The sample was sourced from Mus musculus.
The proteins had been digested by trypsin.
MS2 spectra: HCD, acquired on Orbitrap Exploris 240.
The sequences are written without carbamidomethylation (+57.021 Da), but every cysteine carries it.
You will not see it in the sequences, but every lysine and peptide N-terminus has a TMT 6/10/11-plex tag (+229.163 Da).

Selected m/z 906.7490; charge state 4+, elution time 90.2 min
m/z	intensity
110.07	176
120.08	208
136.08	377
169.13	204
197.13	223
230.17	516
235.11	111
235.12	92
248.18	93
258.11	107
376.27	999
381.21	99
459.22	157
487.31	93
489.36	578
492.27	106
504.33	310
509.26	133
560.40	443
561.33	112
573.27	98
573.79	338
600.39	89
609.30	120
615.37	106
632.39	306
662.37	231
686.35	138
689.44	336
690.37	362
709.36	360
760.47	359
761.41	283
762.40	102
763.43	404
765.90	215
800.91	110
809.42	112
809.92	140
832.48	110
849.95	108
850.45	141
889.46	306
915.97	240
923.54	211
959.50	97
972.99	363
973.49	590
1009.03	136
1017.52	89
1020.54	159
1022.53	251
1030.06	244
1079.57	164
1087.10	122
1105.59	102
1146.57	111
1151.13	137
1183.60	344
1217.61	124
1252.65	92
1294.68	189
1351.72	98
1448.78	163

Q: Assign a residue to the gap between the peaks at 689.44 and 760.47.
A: Observed 71.03, residue mass 71.04, matched to alanine (A).

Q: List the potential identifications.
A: SMLEAQQEALEELKLESAELYAEAIK (prob. 0.99)

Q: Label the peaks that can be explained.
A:
* 376.27 = y1 +K
* 489.36 = y2 +I
* 560.40 = y3 +A
* 689.44 = y4 +E
* 760.47 = y5 +A
* 923.54 = y6 +Y
* 662.37 = y10++
* 561.33 = b3 +SML
* 690.37 = b4 +E
* 761.41 = b5 +A
* 889.46 = b6 +Q
* 1017.52 = b7 +Q
* 1146.57 = b8 +E
* 1217.61 = b9 +A
* 1030.06 = b14++
* 1151.13 = b16++ +LE
* 1294.68 = b19++ +SAE
* 600.39 = int ELK
* 136.08 = immonium Y
* 230.17 = whole tag

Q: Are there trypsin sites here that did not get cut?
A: n = 1; after K14.

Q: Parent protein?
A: Large ribosomal subunit protein mL40 (Mrpl40, Q9Z2Q5), residues 138 to 163.